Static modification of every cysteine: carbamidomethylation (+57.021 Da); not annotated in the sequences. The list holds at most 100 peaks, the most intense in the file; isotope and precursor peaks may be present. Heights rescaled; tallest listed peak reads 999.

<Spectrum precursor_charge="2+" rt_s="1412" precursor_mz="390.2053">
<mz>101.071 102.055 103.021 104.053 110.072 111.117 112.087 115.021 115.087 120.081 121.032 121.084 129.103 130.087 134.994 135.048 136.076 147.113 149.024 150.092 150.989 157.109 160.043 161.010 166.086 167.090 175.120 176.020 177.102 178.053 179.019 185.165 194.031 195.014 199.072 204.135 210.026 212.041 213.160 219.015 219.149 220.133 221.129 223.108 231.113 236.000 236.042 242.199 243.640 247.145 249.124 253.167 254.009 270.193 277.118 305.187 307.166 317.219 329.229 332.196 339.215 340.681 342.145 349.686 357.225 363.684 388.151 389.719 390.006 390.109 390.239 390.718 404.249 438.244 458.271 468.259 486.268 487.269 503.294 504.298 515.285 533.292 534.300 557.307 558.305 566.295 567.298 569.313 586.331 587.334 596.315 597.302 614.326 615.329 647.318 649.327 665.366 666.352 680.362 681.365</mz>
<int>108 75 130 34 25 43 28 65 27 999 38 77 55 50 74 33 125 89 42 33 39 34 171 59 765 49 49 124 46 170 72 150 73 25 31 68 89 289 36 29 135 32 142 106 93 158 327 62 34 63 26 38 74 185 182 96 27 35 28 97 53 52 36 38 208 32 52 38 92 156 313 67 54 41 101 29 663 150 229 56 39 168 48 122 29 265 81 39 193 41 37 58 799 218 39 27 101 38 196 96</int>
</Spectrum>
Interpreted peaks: 112.087 imm(R-NH3), 120.081 imm(F), 121.084 imm(F) iso1, 166.086 y1, 167.090 y1 iso1, 223.108 y2, 242.199 a2, 243.640 b4^2+, 253.167 b2-NH3, 270.193 b2, 458.271 a4, 468.259 b4-H2O, 486.268 b4, 487.269 b4 iso1, 557.307 b5, 558.305 b5 iso1, 586.331 a6, 587.334 a6 iso1, 596.315 b6-H2O, 597.302 b6-NH3, 614.326 b6, 615.329 b6 iso1
Ranked matches:
- IRTDAGF, 0.85
Modifications: none
Molecular formula: C34H54N10O11
Intensity explained: 41%
Cleavages seen: 4 of 6
Source protein: Vinculin (VCL, P18206)
Species: Homo sapiens
Measured neutral mass: 778.396 Da
Cleavage: one end was not made by the enzyme

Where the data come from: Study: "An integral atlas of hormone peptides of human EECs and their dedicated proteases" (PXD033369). Organism(s): Homo sapiens. Human ileum-derived organoids with doxycycline-inducible NEUROG3 were differentiated into enteroendocrine cells to study prohormone processing. CRISPR-Cas9 knockouts of hormone-processing proteases (PCSK1, PCSK2, PCSK1/PCSK2, CPE, CPB1 and others) were compared with parental and wild-type sibling clones by peptidomics of intracellular lysates and stimulated secretomes, in technical triplicates. Conditions of this sample: genotype: CPE knockout. Cleaved with trypsin. The data come from Orbitrap Exploris 480.